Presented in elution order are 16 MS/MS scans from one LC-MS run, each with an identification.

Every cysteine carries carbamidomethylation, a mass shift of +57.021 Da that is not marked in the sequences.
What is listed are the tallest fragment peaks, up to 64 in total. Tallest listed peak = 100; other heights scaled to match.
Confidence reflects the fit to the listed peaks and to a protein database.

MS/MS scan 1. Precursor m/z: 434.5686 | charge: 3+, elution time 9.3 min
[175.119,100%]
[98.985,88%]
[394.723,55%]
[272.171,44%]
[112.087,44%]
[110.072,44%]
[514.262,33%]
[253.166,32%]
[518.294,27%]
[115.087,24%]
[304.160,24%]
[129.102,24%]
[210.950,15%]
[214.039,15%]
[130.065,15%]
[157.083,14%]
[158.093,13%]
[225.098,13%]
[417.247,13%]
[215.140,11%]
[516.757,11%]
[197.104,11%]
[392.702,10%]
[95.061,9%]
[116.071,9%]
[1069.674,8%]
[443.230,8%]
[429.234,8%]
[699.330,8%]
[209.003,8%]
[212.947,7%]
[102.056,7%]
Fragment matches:
ion	m/z
Imm-E	102.056
Imm-R-NH3	112.087
y1-NH3	158.093
y1	175.119
TI internal	215.140
b2-NH3	253.166
y2	304.160
y7++	394.723
y3	417.247
b8++	443.230
b4	514.262
y9++	516.757
y4	518.294
Call: LREDGGRTIER [confident]
PTMs: none | Share of listed intensity explained: 50% | Bonds covered: 6 of 10 | Precursor neutral mass: 1300.684 Da | Stretches of unproven order: L1-R2, E3-D4, G5-R7

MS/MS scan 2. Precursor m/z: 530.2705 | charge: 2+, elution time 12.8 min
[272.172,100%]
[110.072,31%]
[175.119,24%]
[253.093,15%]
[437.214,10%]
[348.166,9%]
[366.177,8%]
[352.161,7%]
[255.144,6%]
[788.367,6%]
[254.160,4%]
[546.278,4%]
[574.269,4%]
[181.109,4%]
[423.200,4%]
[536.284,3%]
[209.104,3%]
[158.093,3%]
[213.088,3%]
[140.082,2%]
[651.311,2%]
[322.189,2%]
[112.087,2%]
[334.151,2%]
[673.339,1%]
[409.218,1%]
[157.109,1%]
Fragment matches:
ion	m/z
Imm-H	110.072
Imm-R-NH3	112.087
y1-H2O	157.109
y1-NH3	158.093
y1	175.119
AH-CO internal	181.109
AH internal	209.104
DP internal	213.088
b2	253.093
y2-H2O	254.160
y2-NH3	255.144
y2	272.172
LAH internal	322.189
b3-H2O	348.166
HVD internal	352.161
b3	366.177
a4	409.218
AHVD internal	423.200
b4	437.214
a5	546.278
b5	574.269
b6	673.339
b7	788.367
Call: HDLAHVDPR [confident]
PTMs: none | Share of listed intensity explained: 96% | Bonds covered: 7 of 8 | Precursor neutral mass: 1058.526 Da | Stretches of unproven order: H1-D2

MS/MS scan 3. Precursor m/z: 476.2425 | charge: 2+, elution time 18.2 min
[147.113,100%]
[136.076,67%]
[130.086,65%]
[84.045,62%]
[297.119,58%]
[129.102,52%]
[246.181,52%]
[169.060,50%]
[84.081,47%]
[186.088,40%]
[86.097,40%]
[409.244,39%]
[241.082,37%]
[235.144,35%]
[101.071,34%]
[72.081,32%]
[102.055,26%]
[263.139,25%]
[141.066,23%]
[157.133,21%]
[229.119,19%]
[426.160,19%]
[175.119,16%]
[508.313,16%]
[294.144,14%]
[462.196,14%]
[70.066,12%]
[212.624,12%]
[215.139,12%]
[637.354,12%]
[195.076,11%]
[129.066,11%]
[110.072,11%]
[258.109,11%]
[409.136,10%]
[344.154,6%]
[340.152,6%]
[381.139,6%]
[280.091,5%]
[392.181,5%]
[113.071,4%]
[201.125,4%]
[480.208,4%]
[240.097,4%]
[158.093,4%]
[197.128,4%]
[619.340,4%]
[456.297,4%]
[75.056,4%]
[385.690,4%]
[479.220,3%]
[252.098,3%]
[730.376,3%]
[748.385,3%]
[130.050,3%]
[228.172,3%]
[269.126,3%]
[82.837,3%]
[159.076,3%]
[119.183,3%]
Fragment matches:
ion	m/z
Imm-V	72.081
Imm-E-H2O	84.045
Imm-K-NH3	84.081
Imm-Q	101.071
a1	102.055
y1-H2O	129.102
y1-NH3	130.086
Imm-Y	136.076
y1	147.113
GQ-CO internal	158.093
a2	159.076
b2-H2O	169.060
GQ internal	186.088
EV-CO internal	201.125
y2-H2O	228.172
EV internal	229.119
VY-CO internal	235.144
QE-H2O internal	240.097
y2	246.181
QE internal	258.109
VY internal	263.139
b3-H2O	297.119
EVY internal	392.181
y3	409.244
b4-H2O	426.160
y4	508.313
y5-H2O	619.340
y5	637.354
y6-NH3	748.385
Call: EGQEVYVK [confident]
PTMs: none | Share of listed intensity explained: 74% | Bonds covered: 5 of 7 | Precursor neutral mass: 950.470 Da | Stretches of unproven order: E1-Q3

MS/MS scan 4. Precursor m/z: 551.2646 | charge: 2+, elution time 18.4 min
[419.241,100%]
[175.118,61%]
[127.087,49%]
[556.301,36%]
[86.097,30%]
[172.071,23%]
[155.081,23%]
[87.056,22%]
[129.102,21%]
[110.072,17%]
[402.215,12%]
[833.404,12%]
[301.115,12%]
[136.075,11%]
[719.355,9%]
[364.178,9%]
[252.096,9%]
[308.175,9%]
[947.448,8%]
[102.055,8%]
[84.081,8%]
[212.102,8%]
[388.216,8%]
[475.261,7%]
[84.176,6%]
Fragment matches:
ion	m/z
Imm-N	87.056
Imm-H	110.072
a2	127.087
Imm-Y	136.075
b2	155.081
y1	175.118
PN internal	212.102
b3-NH3	252.096
y3-NH3	402.215
y3	419.241
y4	556.301
y5	719.355
y6	833.404
y7	947.448
Call: GPNNYHPFR [confident]
PTMs: none | Share of listed intensity explained: 73% | Bonds covered: 6 of 8 | Precursor neutral mass: 1100.515 Da | Stretches of unproven order: G1-P2, P7-F8

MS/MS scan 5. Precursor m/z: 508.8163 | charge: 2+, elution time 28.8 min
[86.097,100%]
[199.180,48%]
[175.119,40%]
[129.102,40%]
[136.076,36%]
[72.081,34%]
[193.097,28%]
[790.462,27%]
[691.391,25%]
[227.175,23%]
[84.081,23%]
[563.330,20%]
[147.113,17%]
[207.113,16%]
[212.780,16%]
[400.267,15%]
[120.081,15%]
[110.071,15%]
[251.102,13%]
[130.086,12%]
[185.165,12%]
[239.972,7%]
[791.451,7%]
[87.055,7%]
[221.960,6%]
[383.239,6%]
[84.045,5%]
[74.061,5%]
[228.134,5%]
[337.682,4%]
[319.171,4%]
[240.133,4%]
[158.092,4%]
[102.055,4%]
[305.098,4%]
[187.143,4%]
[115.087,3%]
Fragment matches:
ion	m/z
Imm-V	72.081
Imm-Q-NH3	84.045
Imm-K-NH3	84.081
Imm-L/I	86.097
Imm-Y	136.076
y1-NH3	158.092
y1	175.119
a2	199.180
b2	227.175
VQ internal	228.134
y5-NH3++	337.682
y3-NH3	383.239
y3	400.267
y4	563.330
y5	691.391
y6	790.462
Call: LLVQYPKR [confident]
PTMs: none | Share of listed intensity explained: 64% | Bonds covered: 5 of 7 | Precursor neutral mass: 1015.618 Da | Stretches of unproven order: P6-K7

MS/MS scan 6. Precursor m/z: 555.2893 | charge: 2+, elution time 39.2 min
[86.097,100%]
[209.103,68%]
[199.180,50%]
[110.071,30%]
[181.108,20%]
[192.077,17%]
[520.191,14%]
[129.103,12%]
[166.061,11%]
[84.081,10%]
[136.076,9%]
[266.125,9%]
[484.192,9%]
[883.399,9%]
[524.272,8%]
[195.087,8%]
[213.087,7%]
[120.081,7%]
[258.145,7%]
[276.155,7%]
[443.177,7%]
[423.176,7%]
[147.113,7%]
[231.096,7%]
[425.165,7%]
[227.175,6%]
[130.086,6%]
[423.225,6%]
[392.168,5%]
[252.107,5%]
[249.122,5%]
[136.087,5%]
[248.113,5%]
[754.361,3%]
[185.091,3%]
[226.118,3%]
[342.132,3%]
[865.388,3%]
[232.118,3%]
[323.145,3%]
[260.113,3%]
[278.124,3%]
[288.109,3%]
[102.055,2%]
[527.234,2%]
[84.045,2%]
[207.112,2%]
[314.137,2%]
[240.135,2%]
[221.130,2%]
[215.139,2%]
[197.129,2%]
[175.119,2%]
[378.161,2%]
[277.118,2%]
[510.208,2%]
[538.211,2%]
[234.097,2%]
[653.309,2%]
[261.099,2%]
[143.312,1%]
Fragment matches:
ion	m/z
Imm-E-H2O	84.045
Imm-K-NH3	84.081
Imm-L/I	86.097
Imm-E	102.055
Imm-F	120.081
y1-H2O	129.103
y1-NH3	130.086
y1	147.113
a2	199.180
b2	227.175
y2-H2O	258.145
y2	276.155
y3	423.225
y4	524.272
y5	653.309
y6	754.361
y7-H2O	865.388
y7	883.399
Call: LIETETFEK [confident]
PTMs: none | Share of listed intensity explained: 45% | Bonds covered: 7 of 8 | Precursor neutral mass: 1108.564 Da | Stretches of unproven order: none

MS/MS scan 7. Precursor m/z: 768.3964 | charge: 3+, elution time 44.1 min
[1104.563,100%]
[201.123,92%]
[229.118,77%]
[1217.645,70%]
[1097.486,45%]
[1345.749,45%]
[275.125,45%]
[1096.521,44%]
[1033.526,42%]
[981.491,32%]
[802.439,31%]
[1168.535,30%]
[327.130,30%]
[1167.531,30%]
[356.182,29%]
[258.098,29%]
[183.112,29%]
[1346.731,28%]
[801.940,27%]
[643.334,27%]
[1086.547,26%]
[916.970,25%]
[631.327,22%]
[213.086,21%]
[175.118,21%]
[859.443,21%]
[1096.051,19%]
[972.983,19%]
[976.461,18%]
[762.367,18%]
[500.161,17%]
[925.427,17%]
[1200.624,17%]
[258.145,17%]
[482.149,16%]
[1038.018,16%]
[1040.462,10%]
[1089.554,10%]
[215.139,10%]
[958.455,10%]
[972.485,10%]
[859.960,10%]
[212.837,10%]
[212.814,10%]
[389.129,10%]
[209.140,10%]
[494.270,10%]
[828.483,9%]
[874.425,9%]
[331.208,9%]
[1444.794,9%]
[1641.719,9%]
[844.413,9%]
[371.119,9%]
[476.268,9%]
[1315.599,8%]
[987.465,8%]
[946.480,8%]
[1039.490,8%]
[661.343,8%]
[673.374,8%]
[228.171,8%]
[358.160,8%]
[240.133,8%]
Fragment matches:
ion	m/z
a2	201.123
VK internal	228.171
b2	229.118
y2-H2O	258.145
DIE internal	358.160
DDGT internal	389.129
y4	476.268
y12++	673.374
y15++	801.940
y15++ isotope	802.439
y16++	859.443
y17++	916.970
y8	946.480
b9	958.455
y18-H2O++	972.485
y18-NH3++	972.983
y18++	981.491
y9	1033.526
y19++	1038.018
b10	1086.547
y10	1104.563
y11-NH3	1200.624
y11	1217.645
y12	1345.749
y13	1444.794
Call: IDIEDDGTVKIASANRESIEK [confident]
PTMs: none | Share of listed intensity explained: 51% | Bonds covered: 12 of 20 | Precursor neutral mass: 2302.167 Da | Stretches of unproven order: I1-D2, G7-T8, A14-E17, S18-K21

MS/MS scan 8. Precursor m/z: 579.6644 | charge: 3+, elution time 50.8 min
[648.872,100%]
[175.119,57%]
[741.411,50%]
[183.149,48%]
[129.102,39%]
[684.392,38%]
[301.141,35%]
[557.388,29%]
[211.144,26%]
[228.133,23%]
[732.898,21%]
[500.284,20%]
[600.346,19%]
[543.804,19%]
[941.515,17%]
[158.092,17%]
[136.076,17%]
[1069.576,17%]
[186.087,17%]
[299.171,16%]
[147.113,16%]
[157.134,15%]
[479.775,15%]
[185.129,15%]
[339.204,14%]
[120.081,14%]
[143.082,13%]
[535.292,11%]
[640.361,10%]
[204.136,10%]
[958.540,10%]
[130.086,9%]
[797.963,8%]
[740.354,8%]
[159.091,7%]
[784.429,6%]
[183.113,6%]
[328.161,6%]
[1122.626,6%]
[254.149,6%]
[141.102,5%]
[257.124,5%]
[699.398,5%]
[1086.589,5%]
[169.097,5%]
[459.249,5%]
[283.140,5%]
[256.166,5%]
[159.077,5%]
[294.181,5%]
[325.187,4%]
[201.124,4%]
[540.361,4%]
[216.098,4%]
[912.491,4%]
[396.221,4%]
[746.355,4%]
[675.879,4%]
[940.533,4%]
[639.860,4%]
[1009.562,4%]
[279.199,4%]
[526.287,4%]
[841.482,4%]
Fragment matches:
ion	m/z
AP-CO internal	141.102
b2	143.082
AI-CO internal	157.134
y1-NH3	158.092
SA internal	159.077
AP internal	169.097
y1	175.119
PI-CO internal	183.149
AI internal	185.129
NA internal	186.087
PI internal	211.144
GSA internal	216.098
IN internal	228.133
b3	256.166
y4++	279.199
NAP internal	283.140
AIN internal	299.171
PIQ internal	339.204
INAP internal	396.221
y9++	479.775
y10-NH3++	535.292
y4-NH3	540.361
y10++	543.804
y4	557.388
y11++	600.346
y12-NH3++	640.361
y12++	648.872
y13-NH3++	675.879
y13++	684.392
y14-NH3++	732.898
y14++	741.411
y9-H2O	940.533
y9-NH3	941.515
y9	958.540
y10-NH3	1069.576
Call: AAINAPIQGSAADIIRR [confident]
PTMs: none | Share of listed intensity explained: 71% | Bonds covered: 9 of 16 | Precursor neutral mass: 1735.971 Da | Stretches of unproven order: G9-D13, I14-R16

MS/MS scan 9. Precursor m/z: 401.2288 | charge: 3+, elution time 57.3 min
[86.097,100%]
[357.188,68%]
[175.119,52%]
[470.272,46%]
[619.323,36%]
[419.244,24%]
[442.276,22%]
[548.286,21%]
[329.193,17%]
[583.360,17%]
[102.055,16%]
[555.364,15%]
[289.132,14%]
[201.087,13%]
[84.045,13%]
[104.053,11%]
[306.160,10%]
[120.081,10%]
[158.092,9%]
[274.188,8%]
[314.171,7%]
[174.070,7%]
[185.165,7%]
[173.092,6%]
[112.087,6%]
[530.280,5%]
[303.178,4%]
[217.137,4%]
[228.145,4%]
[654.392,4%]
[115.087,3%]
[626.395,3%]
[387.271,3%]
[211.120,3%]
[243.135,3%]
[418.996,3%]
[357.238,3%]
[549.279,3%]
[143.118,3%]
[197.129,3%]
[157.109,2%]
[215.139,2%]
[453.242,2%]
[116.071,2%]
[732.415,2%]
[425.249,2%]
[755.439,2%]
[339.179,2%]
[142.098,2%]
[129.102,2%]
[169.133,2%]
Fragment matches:
ion	m/z
Imm-E-H2O	84.045
Imm-L/I	86.097
Imm-E	102.055
Imm-M	104.053
Imm-R-NH3	112.087
y1-H2O	157.109
y1-NH3	158.092
AE-CO internal	173.092
y1	175.119
AE internal	201.087
b2-NH3	211.120
EI-CO internal	215.139
b2	228.145
EI internal	243.135
y2-NH3	289.132
y2	306.160
AEI internal	314.171
a3	329.193
b3-H2O	339.179
b3	357.188
y3	419.244
a4	442.276
b4-NH3	453.242
b4	470.272
y4-H2O	530.280
y4	548.286
a5	555.364
b5	583.360
y5	619.323
a6	626.395
b6	654.392
Call: RAEILAELMR [confident]
PTMs: none | Share of listed intensity explained: 88% | Bonds covered: 8 of 9 | Precursor neutral mass: 1200.665 Da | Stretches of unproven order: R1-A2

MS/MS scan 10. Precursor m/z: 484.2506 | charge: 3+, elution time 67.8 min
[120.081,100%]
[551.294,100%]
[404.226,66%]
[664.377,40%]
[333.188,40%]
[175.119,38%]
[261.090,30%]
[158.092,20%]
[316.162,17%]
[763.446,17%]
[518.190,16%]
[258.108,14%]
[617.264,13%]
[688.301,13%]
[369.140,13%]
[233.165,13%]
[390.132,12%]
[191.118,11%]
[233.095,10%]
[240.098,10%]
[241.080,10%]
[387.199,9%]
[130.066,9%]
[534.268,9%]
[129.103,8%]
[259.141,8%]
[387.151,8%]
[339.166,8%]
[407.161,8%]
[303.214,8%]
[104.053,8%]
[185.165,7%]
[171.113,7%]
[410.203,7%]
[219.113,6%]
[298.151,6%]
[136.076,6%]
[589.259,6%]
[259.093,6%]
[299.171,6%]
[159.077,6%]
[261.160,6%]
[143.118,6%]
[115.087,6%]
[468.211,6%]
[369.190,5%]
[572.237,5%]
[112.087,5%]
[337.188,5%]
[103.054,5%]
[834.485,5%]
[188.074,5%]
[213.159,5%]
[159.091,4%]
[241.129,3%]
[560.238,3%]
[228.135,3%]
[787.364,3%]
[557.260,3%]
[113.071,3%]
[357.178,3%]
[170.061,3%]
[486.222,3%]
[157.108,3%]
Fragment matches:
ion	m/z
Imm-M	104.053
Imm-R-NH3	112.087
Imm-F	120.081
VA-CO internal	143.118
y1-H2O	157.108
y1-NH3	158.092
GT internal	159.077
VA internal	171.113
y1	175.119
VI-CO internal	185.165
FA-CO internal	191.118
VI internal	213.159
FA internal	219.113
QV internal	228.135
a2	233.095
IF-CO internal	233.165
EQ-H2O internal	240.098
EE-H2O internal	241.080
EQ internal	258.108
EE internal	259.093
y2-NH3	259.141
b2	261.090
IF internal	261.160
QVA internal	299.171
y3-NH3	316.162
y3	333.188
EQV-H2O internal	339.166
EQV internal	357.178
EEQ-H2O internal	369.140
EEQ internal	387.151
y4-NH3	387.199
b3	390.132
y4	404.226
EEQV internal	486.222
b4	518.190
y5-NH3	534.268
y5	551.294
b5	617.264
y6	664.377
b6	688.301
y7	763.446
b7	787.364
y8	834.485
Call: MEEQVAVIFAGTR [confident]
PTMs: none | Share of listed intensity explained: 86% | Bonds covered: 10 of 12 | Precursor neutral mass: 1449.730 Da | Stretches of unproven order: M1-E2, G11-T12

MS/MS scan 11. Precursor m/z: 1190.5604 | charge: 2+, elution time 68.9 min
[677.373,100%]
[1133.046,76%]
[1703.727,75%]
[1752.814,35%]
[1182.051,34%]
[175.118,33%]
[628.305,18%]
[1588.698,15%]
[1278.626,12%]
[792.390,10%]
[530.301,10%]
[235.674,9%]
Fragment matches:
ion	m/z
y1	175.118
y5	530.301
b6	628.305
y6	677.373
y7	792.390
y20++	1133.046
parent-NH3++	1182.051
y12	1278.626
b14	1588.698
b15	1703.727
y15	1752.814
Call: DAIGRDWQCGTTQVDFNLAGR [fairly confident]
PTMs: only the fixed ones | Share of listed intensity explained: 98% | Bonds covered: 7 of 20 | Precursor neutral mass: 2379.106 Da | Stretches of unproven order: A2-D6, W7-C9, G10-V14, N17-G20

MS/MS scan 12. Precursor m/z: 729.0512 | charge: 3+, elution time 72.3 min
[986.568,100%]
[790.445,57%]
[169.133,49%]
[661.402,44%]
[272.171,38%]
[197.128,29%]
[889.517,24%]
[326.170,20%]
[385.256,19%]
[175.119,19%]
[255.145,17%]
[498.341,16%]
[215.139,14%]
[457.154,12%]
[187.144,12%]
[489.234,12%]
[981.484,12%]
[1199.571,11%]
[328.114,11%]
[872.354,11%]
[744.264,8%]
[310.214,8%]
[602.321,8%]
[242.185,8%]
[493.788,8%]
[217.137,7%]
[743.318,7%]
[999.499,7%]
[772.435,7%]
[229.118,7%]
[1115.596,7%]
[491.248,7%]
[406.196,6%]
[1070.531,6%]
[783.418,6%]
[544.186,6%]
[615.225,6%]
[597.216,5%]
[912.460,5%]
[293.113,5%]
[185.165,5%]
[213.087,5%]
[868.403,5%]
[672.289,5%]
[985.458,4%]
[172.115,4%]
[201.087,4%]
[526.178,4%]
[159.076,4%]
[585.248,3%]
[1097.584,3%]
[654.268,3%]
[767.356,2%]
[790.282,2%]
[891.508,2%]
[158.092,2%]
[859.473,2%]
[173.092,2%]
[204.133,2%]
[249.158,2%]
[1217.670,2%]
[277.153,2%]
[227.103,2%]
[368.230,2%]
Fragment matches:
ion	m/z
y1-NH3	158.092
SA internal	159.076
AE-CO internal	173.092
y1	175.119
a2	187.144
b2-H2O	197.128
AE internal	201.087
PD internal	213.087
b2	215.139
EP internal	227.103
VE internal	229.118
IK internal	242.185
YL-CO internal	249.158
y2-NH3	255.145
y2	272.171
YL internal	277.153
EY internal	293.113
b3-H2O	310.214
EPV internal	326.170
PDD internal	328.114
y3-NH3	368.230
y3	385.256
EYL internal	406.196
PDDE internal	457.154
PVEY internal	489.234
b9-H2O++	491.248
y8++	493.788
y4	498.341
PDDES internal	544.186
PVEYL internal	602.321
PDDESA internal	615.225
y5	661.402
y6-H2O	772.435
b7	783.418
y6	790.445
y7	889.517
b8	912.460
b9-H2O	981.484
y8	986.568
b9	999.499
b10	1070.531
y9-H2O	1097.584
y9	1115.596
b11	1199.571
Call: ITIKPDDESAEPVEYLIPR [confident]
PTMs: none | Share of listed intensity explained: 82% | Bonds covered: 13 of 18 | Precursor neutral mass: 2184.132 Da | Stretches of unproven order: I1-T2, I3-D7

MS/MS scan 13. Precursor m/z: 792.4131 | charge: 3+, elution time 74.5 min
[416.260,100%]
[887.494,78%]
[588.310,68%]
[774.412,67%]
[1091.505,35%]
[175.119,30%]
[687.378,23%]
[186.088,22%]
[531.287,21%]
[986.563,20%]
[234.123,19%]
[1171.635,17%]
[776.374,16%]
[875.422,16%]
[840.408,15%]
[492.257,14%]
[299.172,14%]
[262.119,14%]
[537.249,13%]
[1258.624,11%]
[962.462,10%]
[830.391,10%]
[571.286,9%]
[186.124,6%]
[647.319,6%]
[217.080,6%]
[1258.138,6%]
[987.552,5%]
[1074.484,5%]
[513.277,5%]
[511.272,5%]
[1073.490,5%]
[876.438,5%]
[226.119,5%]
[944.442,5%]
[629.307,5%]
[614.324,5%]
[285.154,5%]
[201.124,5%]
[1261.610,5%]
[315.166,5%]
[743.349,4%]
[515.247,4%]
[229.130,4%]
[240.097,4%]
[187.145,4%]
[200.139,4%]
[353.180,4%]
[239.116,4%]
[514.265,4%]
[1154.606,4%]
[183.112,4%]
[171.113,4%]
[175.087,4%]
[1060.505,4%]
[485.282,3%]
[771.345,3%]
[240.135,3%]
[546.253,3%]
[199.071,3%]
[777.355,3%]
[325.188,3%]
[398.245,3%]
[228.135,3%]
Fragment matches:
ion	m/z
IG internal	171.113
y1	175.119
LS-H2O internal	183.112
GQ internal	186.088
GK internal	186.124
SE-H2O internal	199.071
QV-CO internal	200.139
LS internal	201.124
SE internal	217.080
QV internal	228.135
y2-NH3	229.130
a2	234.123
b2	262.119
GQV internal	285.154
IGQ internal	299.172
GKE internal	315.166
y4	416.260
y5-H2O	513.277
y5-NH3	514.265
y5	531.287
b10-H2O++	537.249
b10++	546.253
y6-NH3	571.286
y6	588.310
b6-H2O	629.307
b6	647.319
y7	687.378
y8	774.412
b8	875.422
y9	887.494
b9-H2O	944.442
b9	962.462
y10	986.563
b10-H2O	1073.490
b10-NH3	1074.484
b10	1091.505
y12-NH3	1154.606
y12	1171.635
b12	1261.610
Call: NFGKEAEVSEIGQVLSVGDGIAR [confident]
PTMs: none | Share of listed intensity explained: 82% | Bonds covered: 15 of 22 | Precursor neutral mass: 2374.217 Da | Stretches of unproven order: N1-F2, G3-A6, E7-V8, G20-A22

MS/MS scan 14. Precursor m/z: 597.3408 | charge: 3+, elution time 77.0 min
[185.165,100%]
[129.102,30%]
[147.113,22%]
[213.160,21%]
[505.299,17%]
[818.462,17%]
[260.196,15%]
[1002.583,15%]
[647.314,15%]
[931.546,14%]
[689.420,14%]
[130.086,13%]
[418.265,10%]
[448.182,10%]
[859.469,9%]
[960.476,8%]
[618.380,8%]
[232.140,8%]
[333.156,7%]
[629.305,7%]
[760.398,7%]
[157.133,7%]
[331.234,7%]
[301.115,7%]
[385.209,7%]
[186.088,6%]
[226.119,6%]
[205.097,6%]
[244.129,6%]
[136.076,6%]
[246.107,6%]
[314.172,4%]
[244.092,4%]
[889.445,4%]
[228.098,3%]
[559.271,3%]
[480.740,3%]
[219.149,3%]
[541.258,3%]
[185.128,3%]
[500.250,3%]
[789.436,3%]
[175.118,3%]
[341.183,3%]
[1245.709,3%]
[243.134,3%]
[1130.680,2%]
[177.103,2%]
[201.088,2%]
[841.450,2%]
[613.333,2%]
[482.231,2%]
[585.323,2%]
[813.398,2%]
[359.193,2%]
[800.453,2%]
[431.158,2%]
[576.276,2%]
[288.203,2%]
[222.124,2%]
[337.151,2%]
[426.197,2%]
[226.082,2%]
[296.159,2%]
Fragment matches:
ion	m/z
y1-H2O	129.102
y1-NH3	130.086
y1	147.113
AI-CO internal	157.133
FG-CO internal	177.103
AI internal	185.128
a2	185.165
GQ internal	186.088
EA internal	201.088
FG internal	205.097
b2	213.160
SSA-H2O internal	228.098
IE internal	243.134
QD internal	244.092
DK internal	244.129
SSA internal	246.107
y2	260.196
AIE-H2O internal	296.159
GQD internal	301.115
AIE internal	314.172
y3	331.234
FGQ internal	333.156
ALSS internal	359.193
AIEA internal	385.209
y4	418.265
FGQD internal	448.182
y5	505.299
y6	618.380
y7	689.420
y15++	789.436
y8-H2O	800.453
y8	818.462
b8-H2O	841.450
b8	859.469
y9	931.546
y10	1002.583
y11	1130.680
y12	1245.709
Call: LVFGQDKAIEALSSAIK [confident]
PTMs: none | Share of listed intensity explained: 80% | Bonds covered: 13 of 16 | Precursor neutral mass: 1789.001 Da | Stretches of unproven order: L1-V2, F3-Q5

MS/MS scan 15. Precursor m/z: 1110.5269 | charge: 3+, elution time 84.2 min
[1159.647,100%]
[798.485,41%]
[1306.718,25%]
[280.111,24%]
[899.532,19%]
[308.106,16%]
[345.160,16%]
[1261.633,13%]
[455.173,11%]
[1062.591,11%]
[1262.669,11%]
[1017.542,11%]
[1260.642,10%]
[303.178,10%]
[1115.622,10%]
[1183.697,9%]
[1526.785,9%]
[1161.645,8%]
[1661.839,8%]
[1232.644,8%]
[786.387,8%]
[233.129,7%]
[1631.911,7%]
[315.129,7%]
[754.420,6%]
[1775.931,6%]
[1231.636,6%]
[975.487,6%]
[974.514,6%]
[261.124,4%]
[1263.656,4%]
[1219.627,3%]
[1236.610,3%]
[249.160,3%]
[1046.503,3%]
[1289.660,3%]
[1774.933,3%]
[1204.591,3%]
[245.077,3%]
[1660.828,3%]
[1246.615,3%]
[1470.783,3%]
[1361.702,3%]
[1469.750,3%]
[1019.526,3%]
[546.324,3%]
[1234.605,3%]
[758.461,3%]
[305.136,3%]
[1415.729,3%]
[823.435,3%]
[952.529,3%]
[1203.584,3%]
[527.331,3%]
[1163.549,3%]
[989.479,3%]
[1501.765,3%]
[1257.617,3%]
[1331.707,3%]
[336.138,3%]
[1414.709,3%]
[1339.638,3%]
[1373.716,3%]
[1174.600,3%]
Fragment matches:
ion	m/z
ED internal	245.077
M(ox)I internal	261.124
a2	280.111
b2	308.106
b3	455.173
y7	798.485
y8	899.532
y9	1062.591
y10	1159.647
y11	1306.718
y13	1526.785
Call: CFFSWEDM(ox)IKTNDLGYFPYTPATQLIR [fairly confident]
PTMs: oxidation on M8 | Share of listed intensity explained: 49% | Bonds covered: 8 of 26 | Precursor neutral mass: 3328.559 Da | Stretches of unproven order: C1-F2, S4-L14, G15-Y16, P21-R27

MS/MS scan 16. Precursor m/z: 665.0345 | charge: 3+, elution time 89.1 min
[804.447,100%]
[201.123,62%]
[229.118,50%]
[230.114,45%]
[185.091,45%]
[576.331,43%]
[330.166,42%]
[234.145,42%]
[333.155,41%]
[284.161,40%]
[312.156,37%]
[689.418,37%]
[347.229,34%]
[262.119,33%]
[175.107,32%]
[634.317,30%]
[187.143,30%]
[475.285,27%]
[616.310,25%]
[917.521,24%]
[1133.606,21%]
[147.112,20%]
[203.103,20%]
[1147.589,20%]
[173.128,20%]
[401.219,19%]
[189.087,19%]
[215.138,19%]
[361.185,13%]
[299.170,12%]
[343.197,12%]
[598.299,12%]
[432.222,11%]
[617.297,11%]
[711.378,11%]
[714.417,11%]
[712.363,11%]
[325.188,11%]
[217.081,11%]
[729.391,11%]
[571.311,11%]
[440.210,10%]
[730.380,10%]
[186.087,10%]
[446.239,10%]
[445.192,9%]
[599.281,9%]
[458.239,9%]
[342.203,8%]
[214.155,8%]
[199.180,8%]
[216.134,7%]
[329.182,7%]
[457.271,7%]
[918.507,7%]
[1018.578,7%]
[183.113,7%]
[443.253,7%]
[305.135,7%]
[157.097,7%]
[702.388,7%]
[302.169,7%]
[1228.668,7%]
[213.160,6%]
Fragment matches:
ion	m/z
y1	147.112
TV-CO internal	173.128
a2	175.107
TV-H2O internal	183.113
b2-H2O	185.091
NA internal	186.087
TI-CO internal	187.143
DT-CO internal	189.087
TV internal	201.123
b2	203.103
TI internal	215.138
y2-H2O	216.134
DT internal	217.081
ID internal	229.118
TQ internal	230.114
y2	234.145
FN internal	262.119
b3-H2O	284.161
NAL internal	299.170
b3	302.169
IDT-H2O internal	312.156
LTQ-H2O internal	325.188
QLS internal	329.182
IDT internal	330.166
FNA internal	333.155
LID internal	342.203
LTQ internal	343.197
y3	347.229
VFN internal	361.185
VFNA internal	432.222
DTID internal	445.192
FNAL internal	446.239
y4-H2O	457.271
y4	475.285
y5	576.331
b6-H2O	616.310
b6-NH3	617.297
b6	634.317
y6	689.418
b7-H2O	729.391
b7-NH3	730.380
y7	804.447
y8	917.521
y9	1018.578
y10	1133.606
y11-H2O	1228.668
Call: TTVFNALIDTIDLTQLSK [confident]
PTMs: none | Share of listed intensity explained: 86% | Bonds covered: 13 of 17 | Precursor neutral mass: 1992.082 Da | Stretches of unproven order: F4-A6

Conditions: Organism of origin: Hyphomicrobium sp. MC8b. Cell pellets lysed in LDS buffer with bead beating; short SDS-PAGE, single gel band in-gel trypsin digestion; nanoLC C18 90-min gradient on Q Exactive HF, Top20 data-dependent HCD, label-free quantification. Experimental condition: strain: MC8b; material: cells; medium: mineral minimal medium; time: exponential phase; genome: PRJEB40967. The digest was prepared with trypsin. MS/MS acquired on Q Exactive HF.